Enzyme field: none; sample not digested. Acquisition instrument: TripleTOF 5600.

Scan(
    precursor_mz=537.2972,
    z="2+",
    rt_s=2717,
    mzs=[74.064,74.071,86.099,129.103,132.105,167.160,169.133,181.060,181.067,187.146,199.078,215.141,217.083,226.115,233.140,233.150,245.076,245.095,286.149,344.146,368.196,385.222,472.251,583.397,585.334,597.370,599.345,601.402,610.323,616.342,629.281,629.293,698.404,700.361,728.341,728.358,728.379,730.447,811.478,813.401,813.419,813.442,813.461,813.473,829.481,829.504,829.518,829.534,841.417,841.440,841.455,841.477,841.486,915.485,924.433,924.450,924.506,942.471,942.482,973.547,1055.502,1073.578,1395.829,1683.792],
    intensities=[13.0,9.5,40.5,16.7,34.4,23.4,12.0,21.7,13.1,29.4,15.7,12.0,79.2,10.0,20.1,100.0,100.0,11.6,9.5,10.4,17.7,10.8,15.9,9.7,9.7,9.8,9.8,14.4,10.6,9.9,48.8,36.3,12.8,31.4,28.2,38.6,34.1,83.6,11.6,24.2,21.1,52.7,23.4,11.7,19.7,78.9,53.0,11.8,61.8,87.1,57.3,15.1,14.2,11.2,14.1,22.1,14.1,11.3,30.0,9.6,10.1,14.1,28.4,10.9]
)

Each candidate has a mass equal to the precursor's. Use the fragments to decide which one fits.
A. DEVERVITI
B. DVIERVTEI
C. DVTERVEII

It's A: DEVERVITI. b and y ions matched: 10 for A, 2 for B and 2 for C.

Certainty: 99%
Assignments: 86.099 imm. L/I; 215.141 y2-H2O; 217.083 a2; 233.150 y2; 245.076 b2; 286.149 int ER; 344.146 b3; 385.222 int VER; 583.397 y5-H2O; 601.402 y5; 629.293 b5; 700.361 a6; 728.358 b6; 730.447 y6; 813.442 a7; 829.518 y7; 841.440 b7; 942.482 b8; 1073.578 prec